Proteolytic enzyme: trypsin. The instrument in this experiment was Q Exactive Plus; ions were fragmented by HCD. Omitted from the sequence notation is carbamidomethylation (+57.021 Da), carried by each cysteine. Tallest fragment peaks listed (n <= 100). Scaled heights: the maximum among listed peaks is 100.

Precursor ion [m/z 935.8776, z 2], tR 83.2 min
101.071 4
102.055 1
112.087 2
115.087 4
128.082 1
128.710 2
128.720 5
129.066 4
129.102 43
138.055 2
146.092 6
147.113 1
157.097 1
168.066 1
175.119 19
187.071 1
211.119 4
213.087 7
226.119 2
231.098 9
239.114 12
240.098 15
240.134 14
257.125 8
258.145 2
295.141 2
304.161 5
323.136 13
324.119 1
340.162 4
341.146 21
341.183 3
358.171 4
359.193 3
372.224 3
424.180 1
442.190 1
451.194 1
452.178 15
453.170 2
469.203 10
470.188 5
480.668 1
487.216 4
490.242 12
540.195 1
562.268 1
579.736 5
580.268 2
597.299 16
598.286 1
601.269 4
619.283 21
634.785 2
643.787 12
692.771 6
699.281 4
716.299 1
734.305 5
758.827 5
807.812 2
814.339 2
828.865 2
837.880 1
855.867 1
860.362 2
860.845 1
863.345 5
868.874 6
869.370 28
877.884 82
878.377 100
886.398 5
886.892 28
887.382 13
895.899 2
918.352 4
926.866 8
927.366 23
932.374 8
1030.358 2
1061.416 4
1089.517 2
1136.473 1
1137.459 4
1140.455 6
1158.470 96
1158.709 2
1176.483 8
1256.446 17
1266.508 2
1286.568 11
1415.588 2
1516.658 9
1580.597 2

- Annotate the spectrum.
  175.12 y1 +R | 304.16 y2 +E | 490.24 y3 +W | 619.28 y4 +E | 734.31 y5 +D | 863.35 y6 +E | 1030.36 y7 +S[Phospho] | 1256.45 y9 +PE | 692.77 y10^2 +K | 807.81 y12^2 +TE | 257.13 b2 +QQ | 358.17 b3 +T | 487.22 b4 +E | 1137.46 b9 | 601.27 y4-18 | 716.30 y5-18 | 932.37 y7-98 | 1061.42 y8-98 | 1158.47 y9-98 | 579.74 y9-98^2 | 1286.57 y10-98 | 643.79 y10-98^2 | 1415.59 y11-98 | 1516.66 y12-98 | 758.83 y12-98^2 | 239.11 b2-18 | 240.10 b2-17 | 340.16 b3-18 | 341.15 b3-17 | 469.20 b4-18 | 470.19 b4-17 | 597.30 b5-18 | 598.29 b5-17 | 101.07 a1 | 886.89 precursor-98^2 | 926.87 precursor-18^2 | 927.37 precursor-17^2 | 213.09 int. TE-18 | 231.10 int. TE | 240.13 int. EK-18 | 258.15 int. EK | 341.18 int. TEK-18 | 359.19 int. TEK | 102.06 E immonium | 112.09 R-17 immonium

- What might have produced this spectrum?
  QQTEKPES[Phospho]EDEWER (confidence 99%)

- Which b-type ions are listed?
  b2, b3, b4 and b9.

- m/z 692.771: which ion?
  That's y10^2 at m/z 692.771, in other words the last 10 residues (KPESEDEWER), charge 2+.

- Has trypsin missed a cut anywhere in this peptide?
  No, none.